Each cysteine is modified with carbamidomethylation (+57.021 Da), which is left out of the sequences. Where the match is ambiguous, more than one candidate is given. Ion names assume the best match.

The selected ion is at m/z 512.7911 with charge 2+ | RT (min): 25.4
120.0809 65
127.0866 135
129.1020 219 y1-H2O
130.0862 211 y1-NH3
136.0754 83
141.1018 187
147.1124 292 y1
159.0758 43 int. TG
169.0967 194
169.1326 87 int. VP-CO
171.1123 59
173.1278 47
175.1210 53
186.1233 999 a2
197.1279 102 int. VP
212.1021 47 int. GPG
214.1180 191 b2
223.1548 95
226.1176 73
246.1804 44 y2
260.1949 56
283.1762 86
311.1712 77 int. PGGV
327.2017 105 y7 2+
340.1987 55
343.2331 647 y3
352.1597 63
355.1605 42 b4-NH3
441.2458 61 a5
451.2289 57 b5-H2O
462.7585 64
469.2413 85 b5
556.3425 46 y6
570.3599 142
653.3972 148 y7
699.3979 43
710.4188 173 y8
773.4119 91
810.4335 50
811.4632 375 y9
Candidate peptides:
- NVTGPGGVPVK (confidence 0.99)
Mods: none
Calculated monoisotopic mass: 1023.5713 Da
Bonds covered: 7 of 10
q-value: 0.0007
Protein match: Y-box-binding protein 2 (Ybx2, Q9Z2C8)
Order not fixed by the main ion series: N1-V2, G6-V8

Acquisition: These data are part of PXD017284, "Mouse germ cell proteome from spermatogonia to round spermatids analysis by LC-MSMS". Source organism: Mus musculus. Experimental condition: material: male germ cells; time: round spermatids; fraction: fraction 1. The enzyme used for digestion was trypsin. The instrument in this experiment was Q Exactive HF; ions were fragmented by HCD.